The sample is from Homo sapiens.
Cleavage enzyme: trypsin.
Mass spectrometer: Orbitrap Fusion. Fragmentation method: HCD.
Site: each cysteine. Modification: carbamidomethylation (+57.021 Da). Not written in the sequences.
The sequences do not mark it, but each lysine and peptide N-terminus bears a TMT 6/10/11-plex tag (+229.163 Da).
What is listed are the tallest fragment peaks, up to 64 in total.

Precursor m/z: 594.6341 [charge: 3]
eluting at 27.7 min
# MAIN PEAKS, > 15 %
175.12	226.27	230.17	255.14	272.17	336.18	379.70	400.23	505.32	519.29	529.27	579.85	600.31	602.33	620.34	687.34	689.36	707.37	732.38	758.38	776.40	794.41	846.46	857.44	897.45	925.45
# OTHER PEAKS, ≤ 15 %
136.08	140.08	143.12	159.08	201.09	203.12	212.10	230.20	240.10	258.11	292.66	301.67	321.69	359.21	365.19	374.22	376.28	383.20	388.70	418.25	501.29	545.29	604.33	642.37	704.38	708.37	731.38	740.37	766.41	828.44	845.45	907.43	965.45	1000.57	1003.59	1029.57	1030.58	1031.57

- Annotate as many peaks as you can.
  {"y1 +R": 175.12, "y2 +P": 272.17, "y3 +Q": 400.23, "y4 +E": 529.27, "y5 +A": 600.31, "y6 +S": 687.34, "y7 +A": 758.38, "y8 +V": 857.44, "b2 +TS": 418.25, "b3 +T": 519.29, "b4 +T": 620.34, "b5 +S": 707.37, "b6 +S": 794.41, "b7 +M": 925.45, "y2-17": 255.14, "y3-17": 383.20, "y7-18": 740.37, "b3-18": 501.29, "b4-18": 602.33, "b5-18": 689.36, "b6-18": 776.40, "b7-18": 907.43, "a6": 766.41, "a7": 897.45, "internal AS": 159.08, "internal AE": 201.09, "internal EQ-18": 240.10, "internal EQ": 258.11, "tag ion": 230.17}

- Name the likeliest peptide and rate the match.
  TSTTSSMVASAEQPR
Probability correct: 0.99

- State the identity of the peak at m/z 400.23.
  m/z: 400.23 | Ion: y3 | Description: the last 3 residues (QPR), charge 1+

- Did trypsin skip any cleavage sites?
  Missed sites: 0.

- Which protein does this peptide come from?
  Protein phosphatase inhibitor 2 family member B (PPP1R2B, Q6NXS1), residues 19 to 33 (shared; other genes: 1).